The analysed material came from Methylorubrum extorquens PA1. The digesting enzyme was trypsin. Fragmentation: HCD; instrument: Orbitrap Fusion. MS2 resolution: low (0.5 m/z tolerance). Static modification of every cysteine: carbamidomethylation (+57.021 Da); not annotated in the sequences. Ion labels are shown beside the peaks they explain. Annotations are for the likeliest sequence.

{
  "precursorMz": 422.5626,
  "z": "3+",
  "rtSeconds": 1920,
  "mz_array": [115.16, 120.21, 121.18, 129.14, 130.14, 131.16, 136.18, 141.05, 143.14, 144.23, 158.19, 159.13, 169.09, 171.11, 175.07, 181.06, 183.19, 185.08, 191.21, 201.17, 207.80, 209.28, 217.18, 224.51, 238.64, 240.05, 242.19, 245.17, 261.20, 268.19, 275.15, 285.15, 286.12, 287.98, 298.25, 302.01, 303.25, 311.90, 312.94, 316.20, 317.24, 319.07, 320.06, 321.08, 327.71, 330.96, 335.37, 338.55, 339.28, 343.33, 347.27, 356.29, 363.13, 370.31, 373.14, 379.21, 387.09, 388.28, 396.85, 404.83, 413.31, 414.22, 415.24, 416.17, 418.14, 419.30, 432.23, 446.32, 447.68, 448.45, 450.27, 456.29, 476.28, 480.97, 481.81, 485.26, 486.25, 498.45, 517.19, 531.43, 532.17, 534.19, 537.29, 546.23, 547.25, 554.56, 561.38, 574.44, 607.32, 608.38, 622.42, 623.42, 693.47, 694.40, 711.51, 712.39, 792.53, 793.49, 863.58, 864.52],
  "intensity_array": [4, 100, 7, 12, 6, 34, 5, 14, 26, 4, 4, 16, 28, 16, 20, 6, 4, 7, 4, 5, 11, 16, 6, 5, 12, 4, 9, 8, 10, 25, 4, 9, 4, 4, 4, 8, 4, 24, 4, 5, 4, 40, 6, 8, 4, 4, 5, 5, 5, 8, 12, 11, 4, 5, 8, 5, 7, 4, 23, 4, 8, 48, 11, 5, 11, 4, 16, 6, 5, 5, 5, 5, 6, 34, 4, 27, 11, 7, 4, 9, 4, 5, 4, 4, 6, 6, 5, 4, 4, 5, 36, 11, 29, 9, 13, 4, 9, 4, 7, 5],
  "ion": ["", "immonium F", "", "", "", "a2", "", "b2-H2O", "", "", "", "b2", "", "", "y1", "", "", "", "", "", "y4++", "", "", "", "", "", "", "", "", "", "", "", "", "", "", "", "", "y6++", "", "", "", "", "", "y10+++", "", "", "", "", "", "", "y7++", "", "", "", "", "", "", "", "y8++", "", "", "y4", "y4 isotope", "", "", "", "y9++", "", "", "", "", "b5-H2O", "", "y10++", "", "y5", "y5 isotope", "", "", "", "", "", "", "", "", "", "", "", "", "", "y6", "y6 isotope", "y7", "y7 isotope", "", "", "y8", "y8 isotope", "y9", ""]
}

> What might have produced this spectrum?
1. SAFPAVAHAPAAR | 0.99